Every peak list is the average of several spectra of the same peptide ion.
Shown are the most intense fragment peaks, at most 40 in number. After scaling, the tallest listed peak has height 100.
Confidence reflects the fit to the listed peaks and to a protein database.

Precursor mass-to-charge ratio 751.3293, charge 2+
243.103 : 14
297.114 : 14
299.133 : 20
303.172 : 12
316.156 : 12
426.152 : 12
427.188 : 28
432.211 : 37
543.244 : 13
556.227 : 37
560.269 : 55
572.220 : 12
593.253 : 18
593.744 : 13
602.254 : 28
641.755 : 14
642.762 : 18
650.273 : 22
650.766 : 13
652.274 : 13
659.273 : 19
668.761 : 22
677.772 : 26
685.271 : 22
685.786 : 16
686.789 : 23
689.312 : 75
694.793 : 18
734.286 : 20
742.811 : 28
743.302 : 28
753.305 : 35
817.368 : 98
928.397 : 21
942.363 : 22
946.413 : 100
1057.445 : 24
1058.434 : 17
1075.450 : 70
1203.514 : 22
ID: [Acetyl]-AANQEEQEQEQR
Match probability: 99%
Other candidates: none
Modified residues: acetylation on the N-terminus
Residues whose order the peaks leave open: Q11-R12
What each peak is:
303.172: y2+
432.211: y3+
560.269: y4+
689.312: y5+
817.368: y6+
946.413: y7+
1075.450: y8+
1203.514: y9+
602.254: y9++
659.273: y10++
694.793: y11++
299.133: b3+
427.188: b4+
556.227: b5+
685.271: b6+
942.363: b8+
543.244: y4-NH3+
928.397: y7-H2O+
1057.445: y8-H2O+
1058.434: y8-NH3+
593.253: y9-H2O++
593.744: y9-NH3++
650.273: y10-H2O++
650.766: y10-NH3++
685.786: y11-H2O++
742.811: parent-NH3++
243.103: int. NQ
743.302: parent-NH3++ 13C

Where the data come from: The sample was obtained from Zea mays. Dissociation method: CID.